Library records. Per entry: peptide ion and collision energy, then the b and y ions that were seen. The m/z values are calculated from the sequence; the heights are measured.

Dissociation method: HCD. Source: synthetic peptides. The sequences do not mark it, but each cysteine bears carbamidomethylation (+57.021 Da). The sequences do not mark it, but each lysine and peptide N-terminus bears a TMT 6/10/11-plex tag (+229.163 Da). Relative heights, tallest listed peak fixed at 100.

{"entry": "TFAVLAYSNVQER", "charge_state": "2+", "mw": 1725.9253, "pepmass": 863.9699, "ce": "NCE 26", "mz": [175.119, 304.162, 331.218, 432.220, 478.286, 531.289, 549.323, 645.331, 648.392, 732.363, 761.476, 832.513, 895.427, 966.464, 995.576, 1079.548, 1082.608, 1178.616, 1196.651, 1249.654, 1295.720, 1396.722, 1423.778, 1552.821], "i": [53, 7, 56, 9, 47, 5, 74, 10, 100, 30, 73, 80, 55, 79, 22, 91, 14, 49, 11, 42, 16, 54, 10, 20], "ion": ["y1", "y2", "b1", "y3", "b2", "y4", "b3", "y5", "b4", "y6", "b5", "b6", "y7", "y8", "b7", "y9", "b8", "y10", "b9", "y11", "b10", "y12", "b11", "b12"]}

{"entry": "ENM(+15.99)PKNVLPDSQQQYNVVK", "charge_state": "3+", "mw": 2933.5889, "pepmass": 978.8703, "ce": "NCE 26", "mz": [376.276, 475.344, 574.413, 644.360, 688.456, 700.902, 767.907, 806.942, 851.519, 978.517, 1042.546, 1107.636, 1124.078, 1158.160, 1181.099, 1230.633, 1280.167, 1322.727, 1400.797, 1534.806], "i": [3, 3, 1, 3, 2, 10, 4, 7, 3, 100, 2, 1, 2, 1, 1, 2, 1, 3, 1, 4], "ion": ["y1", "y2", "y3", "b7²⁺", "y4", "b8²⁺", "y11²⁺", "b10²⁺", "y5", "b13²⁺", "b14²⁺", "y7", "b15²⁺", "y16²⁺", "b16²⁺", "b17²⁺", "b18²⁺", "y9", "b8", "y11"]}

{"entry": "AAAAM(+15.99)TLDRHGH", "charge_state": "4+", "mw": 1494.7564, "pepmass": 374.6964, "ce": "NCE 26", "mz": [156.077, 213.098, 253.633, 301.207, 311.146, 328.156, 350.157, 351.835, 367.688, 372.244, 418.212, 443.282, 491.730, 506.258, 514.319, 527.248, 562.767, 621.285, 661.354, 734.369, 835.417], "i": [23, 9, 4, 16, 7, 1, 2, 5, 23, 68, 44, 100, 31, 5, 45, 15, 2, 9, 1, 5, 4], "ion": ["y1", "y2", "y4²⁺", "b1", "y5²⁺", "y8³⁺", "y3", "y9³⁺", "y6²⁺", "b2", "y7²⁺", "b3", "y8²⁺", "y4", "b4", "y9²⁺", "y10²⁺", "y5", "b5", "y6", "y7"]}

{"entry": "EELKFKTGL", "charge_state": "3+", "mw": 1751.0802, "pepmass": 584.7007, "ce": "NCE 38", "mz": [359.213, 479.802, 488.255, 553.337, 576.381, 601.339, 632.923, 647.429, 697.445, 731.965, 794.497], "i": [73, 46, 76, 27, 44, 29, 100, 49, 85, 7, 63], "ion": ["b1", "b4²⁺", "b2", "b5²⁺", "y6²⁺", "b3", "y7²⁺", "y4", "y8²⁺", "b6²⁺", "y5"]}

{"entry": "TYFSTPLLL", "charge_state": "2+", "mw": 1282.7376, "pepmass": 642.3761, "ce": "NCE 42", "mz": [132.102, 245.186, 331.218, 494.281, 641.350, 728.382, 829.429, 1039.566], "i": [9, 26, 32, 91, 60, 69, 100, 12], "ion": ["y1", "y2", "b1", "b2", "b3", "b4", "b5", "b7"]}

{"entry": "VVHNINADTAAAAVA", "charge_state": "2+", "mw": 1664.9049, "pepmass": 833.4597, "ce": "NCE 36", "mz": [329.239, 428.307, 489.290, 546.804, 565.366, 574.320, 597.327, 632.846, 668.365, 679.409, 703.883, 792.493, 906.536, 977.573, 1092.600, 1264.685], "i": [10, 17, 67, 100, 26, 4, 77, 67, 39, 29, 6, 29, 11, 6, 6, 3], "ion": ["b1", "b2", "b7²⁺", "b8²⁺", "b3", "y7", "b9²⁺", "b10²⁺", "b11²⁺", "b4", "b12²⁺", "b5", "b6", "b7", "b8", "b10"]}

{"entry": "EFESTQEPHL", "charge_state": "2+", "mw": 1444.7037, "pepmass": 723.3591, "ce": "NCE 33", "mz": [269.161, 359.213, 366.214, 506.281, 635.324, 657.812, 722.356, 811.394, 823.404, 951.462, 1080.505, 1177.557], "i": [39, 13, 89, 5, 16, 35, 15, 4, 16, 33, 100, 5], "ion": ["y2", "b1", "y3", "b2", "b3", "b9²⁺", "b4", "y7", "b5", "b6", "b7", "b8"]}

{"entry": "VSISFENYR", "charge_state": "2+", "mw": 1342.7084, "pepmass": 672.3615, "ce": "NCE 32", "mz": [175.119, 329.239, 338.182, 416.271, 452.225, 529.355, 581.268, 616.387, 728.336, 763.455, 815.368, 892.498, 928.452, 1006.541, 1015.484, 1169.604], "i": [45, 54, 9, 27, 39, 25, 4, 37, 7, 29, 25, 55, 16, 46, 100, 21], "ion": ["y1", "b1", "y2", "b2", "y3", "b3", "y4", "b4", "y5", "b5", "y6", "b6", "y7", "b7", "y8", "b8"]}